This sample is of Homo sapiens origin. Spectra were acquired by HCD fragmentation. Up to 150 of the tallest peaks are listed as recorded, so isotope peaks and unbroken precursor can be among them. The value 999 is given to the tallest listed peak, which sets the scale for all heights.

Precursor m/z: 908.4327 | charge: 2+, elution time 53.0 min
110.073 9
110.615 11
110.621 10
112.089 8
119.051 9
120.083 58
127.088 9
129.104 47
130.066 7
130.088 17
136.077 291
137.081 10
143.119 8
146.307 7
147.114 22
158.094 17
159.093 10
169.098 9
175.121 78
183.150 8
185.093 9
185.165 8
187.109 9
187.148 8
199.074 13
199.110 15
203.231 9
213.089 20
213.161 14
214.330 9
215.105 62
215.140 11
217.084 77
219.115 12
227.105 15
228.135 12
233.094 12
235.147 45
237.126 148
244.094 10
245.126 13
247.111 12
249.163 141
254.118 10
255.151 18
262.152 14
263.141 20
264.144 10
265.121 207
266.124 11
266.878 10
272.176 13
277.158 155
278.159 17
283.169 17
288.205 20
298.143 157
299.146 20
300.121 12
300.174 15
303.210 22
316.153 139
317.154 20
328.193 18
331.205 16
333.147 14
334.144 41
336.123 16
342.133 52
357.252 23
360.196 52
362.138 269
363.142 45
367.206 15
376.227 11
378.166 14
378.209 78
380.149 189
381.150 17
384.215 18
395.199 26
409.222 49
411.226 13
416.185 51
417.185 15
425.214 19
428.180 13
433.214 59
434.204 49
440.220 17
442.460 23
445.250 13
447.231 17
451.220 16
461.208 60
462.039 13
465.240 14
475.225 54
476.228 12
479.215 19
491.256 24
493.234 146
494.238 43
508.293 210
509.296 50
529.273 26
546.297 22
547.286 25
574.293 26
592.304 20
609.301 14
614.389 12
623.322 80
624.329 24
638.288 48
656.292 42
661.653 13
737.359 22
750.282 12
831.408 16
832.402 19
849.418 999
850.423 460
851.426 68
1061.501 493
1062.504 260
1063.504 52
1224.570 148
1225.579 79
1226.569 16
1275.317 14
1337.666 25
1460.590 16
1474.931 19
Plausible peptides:
1. VDTYLYPDPEDVFSR (prob. 0.99)
Formula: C83H118N18O28
Calculated mass: 1814.8363 Da
Share of listed intensity explained: 81%
Backbone bonds with an ion: 11 of 14
Protein: Deoxyribonuclease-1-like 2 (DNASE1L2, Q92874)
Order taken from the database: V1-D2, P7-D8, P9-E10
Assignments: {"112.089": "imm. R-NH3", "120.083": "imm. F", "136.077": "imm. Y", "137.081": "imm. Y isotope", "158.094": "y1-NH3", "175.121": "y1", "185.093": "int(PD-CO)", "187.109": "a2", "199.074": "int(DT-H2O)", "199.110": "int(PE-CO)", "213.089": "int(PD)", "215.105": "b2", "217.084": "int(DT)", "227.105": "int(PE)", "237.126": "int(TY-CO)", "245.126": "y2-NH3", "247.111": "int(TY-H2O)", "249.163": "int(YL-CO)", "262.152": "y2", "265.121": "int(TY)", "266.124": "int(TY) isotope", "277.158": "int(YL)", "278.159": "int(YL) isotope", "298.143": "b3-H2O", "299.146": "b3-H2O isotope", "316.153": "b3", "317.154": "b3 isotope", "342.133": "int(DPE)", "360.196": "int(TYL-H2O)", "362.138": "int(DTY-H2O)", "363.142": "int(DTY-H2O) isotope", "378.209": "int(TYL)", "380.149": "int(DTY)", "381.150": "int(DTY) isotope", "409.222": "y3", "425.214": "y7++", "440.220": "int(YLY)", "451.220": "a4", "461.208": "b4-H2O", "479.215": "b4", "493.234": "int(DTYL)", "494.238": "int(DTYL) isotope", "508.293": "y4", "509.296": "y4 isotope", "574.293": "b5-H2O", "592.304": "b5", "623.322": "y5", "624.329": "y5 isotope", "737.359": "b6-H2O", "831.408": "y7-H2O", "849.418": "y7", "850.423": "y7 isotope", "851.426": "y7 2nd isotope", "1061.501": "y9", "1062.504": "y9 isotope", "1063.504": "y9 2nd isotope", "1224.570": "y10", "1225.579": "y10 isotope"}